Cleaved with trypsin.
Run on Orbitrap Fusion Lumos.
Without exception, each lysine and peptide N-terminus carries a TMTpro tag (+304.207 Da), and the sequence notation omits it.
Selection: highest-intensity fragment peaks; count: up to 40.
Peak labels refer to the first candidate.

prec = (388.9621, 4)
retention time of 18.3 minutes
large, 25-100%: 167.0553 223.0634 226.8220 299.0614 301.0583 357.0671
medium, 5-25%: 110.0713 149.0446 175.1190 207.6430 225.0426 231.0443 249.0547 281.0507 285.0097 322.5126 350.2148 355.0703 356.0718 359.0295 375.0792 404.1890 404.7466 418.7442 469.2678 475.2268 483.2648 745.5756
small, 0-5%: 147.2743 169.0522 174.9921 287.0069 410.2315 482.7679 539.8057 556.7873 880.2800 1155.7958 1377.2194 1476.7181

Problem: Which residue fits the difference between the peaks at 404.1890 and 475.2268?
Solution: It works out to 71.0378, which fits alanine (A) (residue mass 71.0371).

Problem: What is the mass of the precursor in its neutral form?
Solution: 1551.819 Da, obtained as 4 × (m/z − 1.00728).

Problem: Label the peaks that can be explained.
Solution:
imm. H 110.0713
y1 175.1190
b5^3 322.5126
b3^2 350.2148
y3 404.1890
b4-NH3^2 410.2315
b4^2 418.7442
y4 475.2268
b5^2 483.2648
b6^2 539.8057

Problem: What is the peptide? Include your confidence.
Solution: {"HTRHELANDR": 0.99}

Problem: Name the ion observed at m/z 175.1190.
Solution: The ion y1 gives the peak at m/z 175.1190; it corresponds to the last residue (R), charge 1+.

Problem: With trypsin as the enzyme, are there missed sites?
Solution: The sequence shows 1: after R3.